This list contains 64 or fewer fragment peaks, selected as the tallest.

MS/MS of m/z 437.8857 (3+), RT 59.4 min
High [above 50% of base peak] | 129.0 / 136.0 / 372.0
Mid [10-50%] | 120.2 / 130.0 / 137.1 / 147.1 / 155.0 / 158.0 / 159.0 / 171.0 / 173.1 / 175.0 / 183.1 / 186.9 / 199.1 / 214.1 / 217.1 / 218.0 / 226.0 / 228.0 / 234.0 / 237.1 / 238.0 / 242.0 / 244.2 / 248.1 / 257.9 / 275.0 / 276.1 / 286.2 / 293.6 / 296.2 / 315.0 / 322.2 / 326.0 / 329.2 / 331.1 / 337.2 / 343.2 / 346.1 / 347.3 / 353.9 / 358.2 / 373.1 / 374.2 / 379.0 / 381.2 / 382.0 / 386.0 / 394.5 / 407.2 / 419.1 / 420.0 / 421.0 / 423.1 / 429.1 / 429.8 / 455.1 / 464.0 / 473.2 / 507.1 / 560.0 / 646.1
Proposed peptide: M[+15.9949]KMPTFSTPGAK (65%) or MKM[+15.9949]PTFSTPGAK (30%)
Positional isomers that this scan does not fully resolve.
Species: Homo sapiens
Observed mass: 1310.635 Da
Peak annotations for the leading candidate:
y1-18	129.0
y1	147.1
y2	218.0
a2	248.1
y3	275.0
b2	276.1
y4	372.0
y4 iso1	373.1
b3	407.2
y5	473.2

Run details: Sampled organism(s): Homo sapiens. Sample conditions: run type: fraction series; material: subcutaneous adipose tissue; fraction: gel slice 1. Enzymatic digestion was performed using trypsin. The instrument was Orbitrap Fusion Lumos. Fragment tolerance: 0.5 m/z.